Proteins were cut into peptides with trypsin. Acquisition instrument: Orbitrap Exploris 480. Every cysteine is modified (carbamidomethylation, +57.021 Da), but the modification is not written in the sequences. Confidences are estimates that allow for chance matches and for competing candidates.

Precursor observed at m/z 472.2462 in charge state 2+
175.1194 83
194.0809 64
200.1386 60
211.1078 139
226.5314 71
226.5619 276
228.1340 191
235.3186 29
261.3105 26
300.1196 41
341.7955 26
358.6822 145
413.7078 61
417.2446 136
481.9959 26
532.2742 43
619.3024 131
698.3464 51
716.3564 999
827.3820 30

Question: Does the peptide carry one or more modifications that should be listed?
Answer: No modification to report.

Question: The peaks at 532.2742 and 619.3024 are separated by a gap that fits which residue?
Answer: A gap of 87.0282 fits serine (S), residue mass 87.0320.

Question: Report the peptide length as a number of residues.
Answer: 8 residues in total.

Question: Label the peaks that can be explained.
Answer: 175.1194 [y1 +R], 417.2446 [y3 +IE], 532.2742 [y4 +D], 619.3024 [y5 +S], 716.3564 [y6 +P], 358.6822 [y6^2], 228.1340 [b2 +VQ], 698.3464 [y6-H2O], 827.3820 [y7-NH3], 413.7078 [y7-H2O^2], 211.1078 [b2-NH3], 200.1386 [a2], 300.1196 [internal PSD]

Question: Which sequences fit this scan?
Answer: VQPSDIER (99%)

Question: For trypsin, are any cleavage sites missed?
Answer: No missed cleavages.

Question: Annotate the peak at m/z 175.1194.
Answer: m/z 175.1194 is identified as y1, representing the last residue (R), charge 1+.

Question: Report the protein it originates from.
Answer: Pyruvate, phosphate dikinase (SAMN02745226_00613, A0A1M7S7Q3), residues 373 to 380.